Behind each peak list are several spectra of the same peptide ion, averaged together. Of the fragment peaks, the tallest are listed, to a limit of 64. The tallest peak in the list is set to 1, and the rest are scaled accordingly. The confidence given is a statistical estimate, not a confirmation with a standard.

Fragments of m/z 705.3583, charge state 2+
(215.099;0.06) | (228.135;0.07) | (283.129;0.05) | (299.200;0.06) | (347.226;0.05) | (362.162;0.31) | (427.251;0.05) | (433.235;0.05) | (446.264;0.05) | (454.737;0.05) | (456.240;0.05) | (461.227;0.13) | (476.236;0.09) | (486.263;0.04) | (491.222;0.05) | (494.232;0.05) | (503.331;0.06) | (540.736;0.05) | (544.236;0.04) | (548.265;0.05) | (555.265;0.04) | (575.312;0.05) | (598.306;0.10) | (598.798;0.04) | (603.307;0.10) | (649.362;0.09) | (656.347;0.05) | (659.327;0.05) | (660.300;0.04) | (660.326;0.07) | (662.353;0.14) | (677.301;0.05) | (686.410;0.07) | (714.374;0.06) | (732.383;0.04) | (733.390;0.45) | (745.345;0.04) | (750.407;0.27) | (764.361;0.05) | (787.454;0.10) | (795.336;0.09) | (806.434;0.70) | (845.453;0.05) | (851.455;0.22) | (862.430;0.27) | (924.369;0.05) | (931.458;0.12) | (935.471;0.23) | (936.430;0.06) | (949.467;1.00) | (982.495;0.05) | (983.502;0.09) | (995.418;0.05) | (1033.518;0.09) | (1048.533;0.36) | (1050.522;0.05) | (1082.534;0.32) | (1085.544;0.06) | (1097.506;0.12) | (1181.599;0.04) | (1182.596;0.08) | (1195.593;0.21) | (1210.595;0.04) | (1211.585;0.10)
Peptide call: DVFVSEAC[Carbamidomethyl]LLTR [confident]
Calculated mass: 1408.7021 Da
Explained intensity: 43%
Order taken from the database: D1-V2, C8-R12
Peak identities: {"b2": 215.099, "b3": 362.162, "a4": 433.235, "b4": 461.227, "b5": 548.265, "y10(2+)": 598.306, "y10(2+) M+1": 598.798, "y5": 662.353, "b6": 677.301, "y6": 733.390, "y7": 862.430, "y8-18": 931.458, "y8": 949.467, "y9": 1048.533, "y10": 1195.593}

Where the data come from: Sample from Zea mays. Fragmentation mode: CID.